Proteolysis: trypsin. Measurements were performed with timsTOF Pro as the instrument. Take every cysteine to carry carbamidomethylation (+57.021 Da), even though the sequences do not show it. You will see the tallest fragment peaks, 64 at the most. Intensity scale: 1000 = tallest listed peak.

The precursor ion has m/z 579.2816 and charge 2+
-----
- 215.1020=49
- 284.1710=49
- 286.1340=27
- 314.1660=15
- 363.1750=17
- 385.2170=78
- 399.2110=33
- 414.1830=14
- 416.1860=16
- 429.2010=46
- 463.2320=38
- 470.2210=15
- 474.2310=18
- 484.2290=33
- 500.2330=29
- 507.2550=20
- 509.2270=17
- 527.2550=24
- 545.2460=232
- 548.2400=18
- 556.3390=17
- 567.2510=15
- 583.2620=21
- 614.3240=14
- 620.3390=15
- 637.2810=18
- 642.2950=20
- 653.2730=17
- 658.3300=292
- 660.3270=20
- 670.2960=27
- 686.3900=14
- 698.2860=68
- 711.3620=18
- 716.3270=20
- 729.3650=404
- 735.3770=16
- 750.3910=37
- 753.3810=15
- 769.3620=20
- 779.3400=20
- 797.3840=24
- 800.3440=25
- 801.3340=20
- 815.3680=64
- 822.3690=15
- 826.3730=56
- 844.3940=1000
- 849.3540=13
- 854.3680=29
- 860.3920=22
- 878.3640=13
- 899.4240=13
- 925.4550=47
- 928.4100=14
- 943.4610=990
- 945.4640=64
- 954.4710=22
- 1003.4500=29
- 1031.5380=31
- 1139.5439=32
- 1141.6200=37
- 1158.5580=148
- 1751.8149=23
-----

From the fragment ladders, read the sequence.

The precursor ion (m/z 579.2816, charge 2+) has a neutral mass of 1156.549 Da.

y series, C-terminal end first, starting from the mass of water plus a proton (19.018):
y2 284.1710: +265.1532 = tentatively H + K, order unknown
y3 385.2170: +101.0460 = T
y4 545.2460: +160.0290 = C(+57.02)
y5 658.3300: +113.0840 = L/I
y6 729.3650: +71.0350 = A
y7 844.3940: +115.0290 = D
y8 943.4610: +99.0670 = V
MH+ - last y ion: 214.09 = tentatively D + V, order unknown

The b-ion series, read from the N-terminus, with a start of 1.007 (one proton):
b2 215.1020: +214.0947 = tentatively D + V, order unknown
b3 314.1660: +99.0640 = V
b4 429.2010: +115.0350 = D
b5 500.2330: +71.0320 = A

Combined: <214.0947>VDALCT<265.1532>. These steps give only the mass of each gap. Leu and Ile weigh the same, so both are written L.

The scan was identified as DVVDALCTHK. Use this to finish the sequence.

DV weighs 214.095, for the gap of 214.0947.
HK weighs 265.154, for the gap of 265.1532.
Whole peptide: calculated 1156.555 Da, measured 1156.549.

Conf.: very strong
Ions assigned:
215.10 → b2
284.17 → y2
314.17 → b3
385.22 → y3
414.18 → y7-NH3²⁺
429.20 → b4
463.23 → y8-H2O²⁺
500.23 → b5
545.25 → y4
658.33 → y5
711.36 → y6-H2O
729.37 → y6
826.37 → y7-H2O
844.39 → y7
925.46 → y8-H2O
943.46 → y8